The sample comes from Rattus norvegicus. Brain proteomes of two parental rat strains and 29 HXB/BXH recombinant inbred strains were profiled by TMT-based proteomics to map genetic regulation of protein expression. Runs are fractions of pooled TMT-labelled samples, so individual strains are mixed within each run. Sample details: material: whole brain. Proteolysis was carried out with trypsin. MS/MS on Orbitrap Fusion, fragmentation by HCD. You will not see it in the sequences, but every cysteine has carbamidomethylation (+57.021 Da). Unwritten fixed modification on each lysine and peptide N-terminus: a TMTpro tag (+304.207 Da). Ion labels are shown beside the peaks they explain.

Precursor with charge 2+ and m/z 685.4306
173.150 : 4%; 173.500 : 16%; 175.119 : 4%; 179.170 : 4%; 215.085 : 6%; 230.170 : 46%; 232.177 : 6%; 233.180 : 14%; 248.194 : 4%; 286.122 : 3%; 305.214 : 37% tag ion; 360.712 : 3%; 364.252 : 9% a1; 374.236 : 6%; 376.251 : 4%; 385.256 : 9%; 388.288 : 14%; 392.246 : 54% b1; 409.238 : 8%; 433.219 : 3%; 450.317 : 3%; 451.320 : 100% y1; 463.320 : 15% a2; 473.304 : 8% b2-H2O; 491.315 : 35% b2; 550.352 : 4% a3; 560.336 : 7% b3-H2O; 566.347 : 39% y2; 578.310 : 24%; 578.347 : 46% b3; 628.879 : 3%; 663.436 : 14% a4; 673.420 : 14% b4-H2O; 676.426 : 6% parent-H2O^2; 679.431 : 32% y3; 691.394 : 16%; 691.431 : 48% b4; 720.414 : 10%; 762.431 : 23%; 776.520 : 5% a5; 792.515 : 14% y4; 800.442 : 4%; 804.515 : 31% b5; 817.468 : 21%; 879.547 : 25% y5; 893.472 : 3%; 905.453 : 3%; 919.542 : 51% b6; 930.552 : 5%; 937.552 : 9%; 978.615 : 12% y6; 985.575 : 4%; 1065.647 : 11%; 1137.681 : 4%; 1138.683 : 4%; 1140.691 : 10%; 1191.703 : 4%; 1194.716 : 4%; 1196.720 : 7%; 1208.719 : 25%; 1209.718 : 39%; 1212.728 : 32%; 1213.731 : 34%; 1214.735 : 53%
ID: SVSLLDK
Estimated confidence: 0.99
PTMs: only the fixed ones | Intensity explained: 55% | Bonds covered: 6 of 6 | Source protein: Leucyl-cystinyl aminopeptidase (Lnpep, P97629) | Residues: 670-676 | Precursor neutral mass: 1368.847 Da